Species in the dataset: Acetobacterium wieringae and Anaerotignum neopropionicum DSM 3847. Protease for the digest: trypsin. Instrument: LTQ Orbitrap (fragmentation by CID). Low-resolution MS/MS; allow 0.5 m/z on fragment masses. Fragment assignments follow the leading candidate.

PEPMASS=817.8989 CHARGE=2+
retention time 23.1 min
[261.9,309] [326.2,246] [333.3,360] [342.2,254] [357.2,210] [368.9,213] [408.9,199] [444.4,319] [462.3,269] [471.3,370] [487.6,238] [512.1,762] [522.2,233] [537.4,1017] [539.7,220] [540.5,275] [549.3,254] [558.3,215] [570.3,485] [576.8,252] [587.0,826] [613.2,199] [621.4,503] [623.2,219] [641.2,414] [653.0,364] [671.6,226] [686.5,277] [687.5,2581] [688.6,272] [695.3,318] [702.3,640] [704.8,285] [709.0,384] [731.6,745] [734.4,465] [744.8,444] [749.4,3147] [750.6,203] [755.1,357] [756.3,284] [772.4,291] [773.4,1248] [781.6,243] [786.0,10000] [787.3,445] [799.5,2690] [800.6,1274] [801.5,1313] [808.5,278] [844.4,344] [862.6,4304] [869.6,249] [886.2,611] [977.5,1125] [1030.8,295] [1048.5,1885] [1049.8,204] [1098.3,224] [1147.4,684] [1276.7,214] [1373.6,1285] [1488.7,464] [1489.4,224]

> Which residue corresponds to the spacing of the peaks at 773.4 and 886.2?
Here the gap is 112.8, a match for leucine or isoleucine (L/I) with its residue mass of 113.1.

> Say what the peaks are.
{"y4": 537.4, "y6": 749.4, "y7": 862.6, "y8": 977.5, "y9": 1048.5, "y11": 1276.7, "y12": 1373.6, "y12^2": 687.5, "b2": 261.9, "b5": 587.0, "b7": 773.4, "b8": 886.2, "b10": 1098.3, "b13": 1488.7, "y7-18": 844.4, "b3-17": 342.2, "b4-17": 471.3, "b5-17": 570.3, "b6-17": 641.2, "y6 isotope": 750.6}

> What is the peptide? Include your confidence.
M[+15.9949]NPEVADIPDRYAK (99%)

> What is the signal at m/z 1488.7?
The peak at m/z 1488.7 is b13: the first 13 residues (MNPEVADIPDRYA), charge 1+.